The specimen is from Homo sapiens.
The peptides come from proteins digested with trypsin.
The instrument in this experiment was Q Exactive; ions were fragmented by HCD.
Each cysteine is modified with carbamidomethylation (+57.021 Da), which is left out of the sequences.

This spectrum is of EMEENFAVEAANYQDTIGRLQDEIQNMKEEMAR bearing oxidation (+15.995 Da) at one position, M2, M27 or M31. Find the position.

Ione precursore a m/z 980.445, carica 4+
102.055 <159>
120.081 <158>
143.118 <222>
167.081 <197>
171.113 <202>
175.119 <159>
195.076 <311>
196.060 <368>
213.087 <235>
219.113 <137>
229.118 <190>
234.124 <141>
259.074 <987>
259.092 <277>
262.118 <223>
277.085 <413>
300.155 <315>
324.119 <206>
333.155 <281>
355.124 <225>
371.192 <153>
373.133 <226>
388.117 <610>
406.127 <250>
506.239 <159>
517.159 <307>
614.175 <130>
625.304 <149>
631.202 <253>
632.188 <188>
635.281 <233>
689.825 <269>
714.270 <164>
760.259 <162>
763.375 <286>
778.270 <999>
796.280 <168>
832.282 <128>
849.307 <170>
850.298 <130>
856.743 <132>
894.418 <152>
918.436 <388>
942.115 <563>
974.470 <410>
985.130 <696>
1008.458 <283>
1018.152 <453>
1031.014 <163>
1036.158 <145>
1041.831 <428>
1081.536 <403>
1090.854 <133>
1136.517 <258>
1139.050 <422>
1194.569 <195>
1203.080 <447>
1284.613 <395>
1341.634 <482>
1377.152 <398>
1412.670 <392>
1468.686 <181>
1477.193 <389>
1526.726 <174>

M2 fits y24(3+) at 942.115, y25(3+) at 985.130 and y22(2+) at 1341.634; the alternative, M27, fails to. y24(3+) at 942.115, y25(3+) at 985.130 and y22(2+) at 1341.634 will fit M2 but will not fit M31. The site turns out to be M2: EM(ox)EENFAVEAANYQDTIGRLQDEIQNMKEEMAR.

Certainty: confident
Fragment annotation: a1 at 102.055; immonium F at 120.081; internal AV-28 at 143.118; internal AV at 171.113; y1 at 175.119; b2-64 at 213.087; internal FA at 219.113; internal VE at 229.118; internal NF-28 at 234.124; b2-18 at 259.074; internal EE at 259.092; internal NF at 262.118; b2 at 277.085; internal AVE at 300.155; internal NFA at 333.155; internal EEN-18 at 355.124; internal EIQ at 371.192; internal EEN at 373.133; b3-18 at 388.117; b3 at 406.127; y4 at 506.239; b4-18 at 517.159; y10(2+) at 625.304; b5-18 at 631.202; b5-17 at 632.188; y5 at 635.281; y11(2+) at 689.825; y6 at 763.375; b6-18 at 778.270; b6 at 796.280; b7-18 at 849.307; b7-17 at 850.298; y21(3+) at 856.743; y7 at 894.418; y23(3+) at 918.436; y24(3+) at 942.115; y16(2+) at 974.470; y25(3+) at 985.130; y8 at 1008.458; y26(3+) at 1018.152; y17(2+) at 1031.014; y27(3+) at 1041.831; y18(2+) at 1081.536; y28(3+) at 1090.854; y9 at 1136.517; y19(2+) at 1139.050; y20-17(2+) at 1194.569; y20(2+) at 1203.080; y21(2+) at 1284.613; y22(2+) at 1341.634; y23(2+) at 1377.152; y24(2+) at 1412.670; y25-17(2+) at 1468.686; y25(2+) at 1477.193; y26(2+) at 1526.726